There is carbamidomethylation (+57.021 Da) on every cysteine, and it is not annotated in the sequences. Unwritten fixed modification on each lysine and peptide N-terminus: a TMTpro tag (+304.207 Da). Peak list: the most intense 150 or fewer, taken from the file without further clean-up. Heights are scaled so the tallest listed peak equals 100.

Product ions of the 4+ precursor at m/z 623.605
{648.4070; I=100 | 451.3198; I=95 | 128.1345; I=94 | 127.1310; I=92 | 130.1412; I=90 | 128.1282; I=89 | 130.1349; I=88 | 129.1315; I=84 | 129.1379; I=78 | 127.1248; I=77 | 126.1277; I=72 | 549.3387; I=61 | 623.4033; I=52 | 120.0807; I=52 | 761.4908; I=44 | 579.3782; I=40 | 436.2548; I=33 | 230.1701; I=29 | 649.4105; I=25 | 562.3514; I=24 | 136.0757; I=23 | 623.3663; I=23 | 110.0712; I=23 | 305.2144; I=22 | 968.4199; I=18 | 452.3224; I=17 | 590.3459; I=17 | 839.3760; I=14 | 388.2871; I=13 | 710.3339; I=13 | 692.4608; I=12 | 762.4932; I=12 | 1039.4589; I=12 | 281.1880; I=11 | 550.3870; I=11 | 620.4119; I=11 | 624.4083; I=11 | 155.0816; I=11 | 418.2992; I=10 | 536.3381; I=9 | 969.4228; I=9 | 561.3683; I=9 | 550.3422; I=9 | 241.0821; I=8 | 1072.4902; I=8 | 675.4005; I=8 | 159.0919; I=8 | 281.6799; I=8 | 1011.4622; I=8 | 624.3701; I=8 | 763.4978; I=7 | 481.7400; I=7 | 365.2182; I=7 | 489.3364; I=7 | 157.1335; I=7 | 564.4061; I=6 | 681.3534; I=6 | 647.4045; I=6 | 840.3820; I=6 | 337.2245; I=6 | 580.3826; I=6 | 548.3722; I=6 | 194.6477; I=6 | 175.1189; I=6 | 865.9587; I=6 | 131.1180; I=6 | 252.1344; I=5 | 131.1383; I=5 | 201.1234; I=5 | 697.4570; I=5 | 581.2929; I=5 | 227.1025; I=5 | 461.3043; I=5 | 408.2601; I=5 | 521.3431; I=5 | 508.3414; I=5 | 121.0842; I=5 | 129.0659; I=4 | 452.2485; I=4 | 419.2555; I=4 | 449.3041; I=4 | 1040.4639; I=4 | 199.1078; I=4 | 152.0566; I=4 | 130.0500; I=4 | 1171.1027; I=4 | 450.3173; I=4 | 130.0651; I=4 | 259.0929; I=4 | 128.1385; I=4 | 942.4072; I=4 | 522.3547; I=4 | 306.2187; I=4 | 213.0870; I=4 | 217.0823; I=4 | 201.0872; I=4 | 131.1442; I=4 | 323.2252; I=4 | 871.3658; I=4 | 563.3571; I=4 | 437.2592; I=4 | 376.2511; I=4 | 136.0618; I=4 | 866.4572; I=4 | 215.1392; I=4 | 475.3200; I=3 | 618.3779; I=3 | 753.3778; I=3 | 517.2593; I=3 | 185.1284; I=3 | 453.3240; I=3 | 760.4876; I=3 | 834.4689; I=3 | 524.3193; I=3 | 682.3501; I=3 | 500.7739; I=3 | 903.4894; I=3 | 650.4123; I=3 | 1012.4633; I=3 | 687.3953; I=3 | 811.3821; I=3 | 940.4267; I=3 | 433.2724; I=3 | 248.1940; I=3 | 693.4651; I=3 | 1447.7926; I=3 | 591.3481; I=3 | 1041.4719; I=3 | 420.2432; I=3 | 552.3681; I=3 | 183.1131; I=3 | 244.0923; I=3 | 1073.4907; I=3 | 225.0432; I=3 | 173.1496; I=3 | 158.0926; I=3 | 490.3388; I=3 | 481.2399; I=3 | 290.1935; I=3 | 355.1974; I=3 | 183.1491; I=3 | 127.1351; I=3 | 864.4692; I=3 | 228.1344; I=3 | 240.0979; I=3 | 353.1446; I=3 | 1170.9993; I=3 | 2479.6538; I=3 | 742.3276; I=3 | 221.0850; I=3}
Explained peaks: 126.13 (reporter) | 127.12 (reporter) | 127.13 (reporter) | 127.14 (reporter) | 128.13 (reporter) | 128.13 (reporter) | 128.14 (reporter) | 129.13 (reporter) | 129.14 (reporter) | 130.13 (reporter) | 130.14 (reporter) | 131.14 (reporter) | 131.14 (reporter) | 155.08 (int PG) | 157.13 (int AL-CO) | 183.11 (int LS-H2O) | 185.13 (int AL) | 201.09 (int EA) | 201.12 (int LS) | 217.08 (int SE) | 241.08 (int EE-H2O) | 252.13 (int PPG) | 259.09 (int EE) | 281.68 (y2-NH3++) | 290.19 (y2++) | 305.21 (cleaved tag) | 306.22 (cleaved tag isotope) | 355.20 (int PGLS) | 365.22 (int IPPG) | 408.26 (a1) | 436.25 (b1) | 437.26 (b1 isotope) | 451.32 (y1) | 452.25 (int PPGLS) | 452.32 (y1 isotope) | 453.32 (y1 2nd isotope) | 521.34 (a2) | 549.34 (b2) | 550.34 (b2 isotope) | 561.37 (y2-H2O) | 562.35 (y2-NH3) | 563.36 (y2-NH3 isotope) | 579.38 (y2) | 580.38 (y2 isotope) | 581.29 (int PPGLSE) | 620.41 (a3) | 648.41 (b3) | 649.41 (b3 isotope) | 650.41 (b3 2nd isotope) | 692.46 (y3) | 693.47 (y3 isotope) | 761.49 (b4) | 762.49 (b4 isotope) | 763.50 (b4 2nd isotope) | 865.96 (y13++) | 866.46 (y13++ isotope)
Sequence: MLVIPPGLSEEEEALQK
Conf.: 0.90
Modified residues: only the fixed ones | Chemical formula: C99[13C]14H189N21[15N]4O34S | Matched intensity: 68% | Cleavages seen: 7 of 16 | Protein match: Negative elongation factor E (NELFE, P18615) | Position in protein: 1-17 | Neutral mass: 2490.391 Da | Order not shown by the fragments: P5-A14

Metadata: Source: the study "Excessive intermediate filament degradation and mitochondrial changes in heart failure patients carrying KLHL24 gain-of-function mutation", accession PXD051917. Organism of origin: Homo sapiens. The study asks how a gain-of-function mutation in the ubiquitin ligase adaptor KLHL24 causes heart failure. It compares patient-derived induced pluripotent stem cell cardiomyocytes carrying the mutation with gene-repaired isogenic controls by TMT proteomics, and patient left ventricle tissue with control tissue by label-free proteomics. The protease used was trypsin. Fragment spectra were generated by HCD and measured on Orbitrap Exploris 480.